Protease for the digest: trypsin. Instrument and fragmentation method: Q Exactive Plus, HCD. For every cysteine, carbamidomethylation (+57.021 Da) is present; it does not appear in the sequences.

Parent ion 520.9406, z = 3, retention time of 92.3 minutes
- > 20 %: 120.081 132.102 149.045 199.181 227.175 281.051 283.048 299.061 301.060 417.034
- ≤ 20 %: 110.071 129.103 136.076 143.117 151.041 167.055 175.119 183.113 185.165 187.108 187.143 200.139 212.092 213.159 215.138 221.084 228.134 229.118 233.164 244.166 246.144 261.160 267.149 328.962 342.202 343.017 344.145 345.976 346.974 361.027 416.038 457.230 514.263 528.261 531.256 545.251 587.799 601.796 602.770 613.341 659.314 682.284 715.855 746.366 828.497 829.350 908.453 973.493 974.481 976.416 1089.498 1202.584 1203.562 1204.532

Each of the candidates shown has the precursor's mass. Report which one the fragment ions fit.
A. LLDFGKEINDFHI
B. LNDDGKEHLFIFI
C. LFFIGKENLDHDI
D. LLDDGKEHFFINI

D, that is, LLDDGKEHFFINI.

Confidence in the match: very high
Fragment annotation: y1 at 132.10, y2 at 246.14, b2 at 227.18, b3 at 342.20, b4 at 457.23, b8 at 908.45, b9++ at 528.26, b10 at 1202.58, b10++ at 601.80, y2-H2O at 228.13, y2-NH3 at 229.12, y11-NH3++ at 659.31, y12-NH3++ at 715.86, a2 at 199.18, int(LDD) at 344.15, imm(H) at 110.07, imm(F) at 120.08